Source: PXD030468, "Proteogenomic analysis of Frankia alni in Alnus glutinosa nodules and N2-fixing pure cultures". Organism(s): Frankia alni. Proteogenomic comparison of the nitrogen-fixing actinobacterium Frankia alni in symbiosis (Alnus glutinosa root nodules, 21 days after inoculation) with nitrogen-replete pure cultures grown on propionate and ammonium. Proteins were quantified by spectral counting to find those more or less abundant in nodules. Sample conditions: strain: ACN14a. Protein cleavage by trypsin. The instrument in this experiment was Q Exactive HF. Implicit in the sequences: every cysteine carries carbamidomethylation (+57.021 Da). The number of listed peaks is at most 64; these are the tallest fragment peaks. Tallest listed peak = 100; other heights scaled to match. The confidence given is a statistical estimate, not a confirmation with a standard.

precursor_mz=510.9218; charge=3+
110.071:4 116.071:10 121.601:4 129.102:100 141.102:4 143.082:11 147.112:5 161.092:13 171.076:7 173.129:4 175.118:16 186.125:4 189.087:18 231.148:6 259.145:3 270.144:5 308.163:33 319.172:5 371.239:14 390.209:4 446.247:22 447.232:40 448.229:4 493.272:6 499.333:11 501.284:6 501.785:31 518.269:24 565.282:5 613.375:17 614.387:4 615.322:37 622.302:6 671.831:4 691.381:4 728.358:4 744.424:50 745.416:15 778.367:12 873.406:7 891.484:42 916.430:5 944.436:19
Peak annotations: 175.118 is y1, 319.172 is y3, 390.209 is y4, 447.232 is y5, 518.269 is y6, 615.322 is y7, 308.163 is y7^2+, 873.406 is y9, 944.436 is y10, 565.282 is y12^2+, 622.302 is y13^2+, 671.831 is y14^2+, 448.229 is y14^3+, 189.087 is b2, 916.430 is b9, 171.076 is b2-H2O, 270.144 is b3-H2O, 161.092 is a2
ID: STVNGKAEEPAGASGR [99%]
Mods: none
Formula: C61H103N21O25
Calculated monoisotopic mass: 1529.7434 Da
Explained intensity: 39%
Bond coverage: 11 of 15
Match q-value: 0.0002
Protein match: Ferredoxin oxidoreductase beta-subunit (FRAAL6798, Q0RAW9)
Protein positions: 2-17
Order taken from the database: S1-T2, G5-K6, S14-G15